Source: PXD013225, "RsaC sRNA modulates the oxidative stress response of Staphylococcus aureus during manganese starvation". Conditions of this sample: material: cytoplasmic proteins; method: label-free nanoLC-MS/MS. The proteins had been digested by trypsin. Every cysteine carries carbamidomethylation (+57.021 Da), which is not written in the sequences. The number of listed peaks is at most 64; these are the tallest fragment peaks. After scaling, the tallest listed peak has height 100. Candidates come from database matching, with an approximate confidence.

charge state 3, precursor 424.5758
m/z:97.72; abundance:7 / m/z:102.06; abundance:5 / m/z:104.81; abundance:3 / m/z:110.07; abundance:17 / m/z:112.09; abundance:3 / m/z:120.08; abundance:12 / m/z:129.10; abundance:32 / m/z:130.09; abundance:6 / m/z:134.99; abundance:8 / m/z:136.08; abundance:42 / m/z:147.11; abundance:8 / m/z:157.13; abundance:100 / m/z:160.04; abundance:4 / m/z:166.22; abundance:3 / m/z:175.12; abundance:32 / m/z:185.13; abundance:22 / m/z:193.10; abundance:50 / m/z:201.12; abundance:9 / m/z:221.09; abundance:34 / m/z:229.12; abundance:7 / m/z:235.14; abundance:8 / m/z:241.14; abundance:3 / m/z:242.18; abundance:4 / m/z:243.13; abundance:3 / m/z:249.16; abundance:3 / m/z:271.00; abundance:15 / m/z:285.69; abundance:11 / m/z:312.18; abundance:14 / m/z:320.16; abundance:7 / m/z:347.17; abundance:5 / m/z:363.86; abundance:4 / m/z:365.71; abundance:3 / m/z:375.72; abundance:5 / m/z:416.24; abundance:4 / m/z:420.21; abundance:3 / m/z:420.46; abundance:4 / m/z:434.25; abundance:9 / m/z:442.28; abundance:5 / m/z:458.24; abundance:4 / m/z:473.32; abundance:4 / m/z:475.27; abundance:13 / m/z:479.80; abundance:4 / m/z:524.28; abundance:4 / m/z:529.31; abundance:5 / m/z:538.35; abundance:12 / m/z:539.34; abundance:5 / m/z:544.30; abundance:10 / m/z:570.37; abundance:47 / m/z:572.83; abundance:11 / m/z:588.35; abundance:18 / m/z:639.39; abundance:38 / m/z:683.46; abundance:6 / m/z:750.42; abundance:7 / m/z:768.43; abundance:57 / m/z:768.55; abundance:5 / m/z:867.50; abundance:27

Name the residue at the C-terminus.
Arginine [R].

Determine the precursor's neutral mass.
That works out to 1270.706 Da: (m/z − 1.00728) × 3.

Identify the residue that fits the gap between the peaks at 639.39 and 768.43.
Observed 129.04, residue mass 129.04, matched to glutamate (E).

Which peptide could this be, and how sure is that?
ALGYVETLLHR
Est. probability: 0.99

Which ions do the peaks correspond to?
y1: 175.12
y2: 312.18
y4: 538.35
y5: 639.39
y6: 768.43
y7: 867.50
y7²⁺: 434.25
y9²⁺: 544.30
b2: 185.13
y6-H2O: 750.42
y6-H2O²⁺: 375.72
a2: 157.13
GY-CO internal: 193.10
VE-CO internal: 201.12
GY internal: 221.09
VE internal: 229.12
GYV internal: 320.16
E immonium: 102.06
H immonium: 110.07
R-NH3 immonium: 112.09
Y immonium: 136.08

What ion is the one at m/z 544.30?
m/z: 544.30 | Ion: y9²⁺ | Description: the last 9 residues (GYVETLLHR), charge 2+

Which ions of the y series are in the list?
y1, y2, y4, y5, y6, y7 and y9.

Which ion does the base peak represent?
The ion a2 accounts for m/z 157.13: the first 2 residues (AL), charge 1+, minus CO.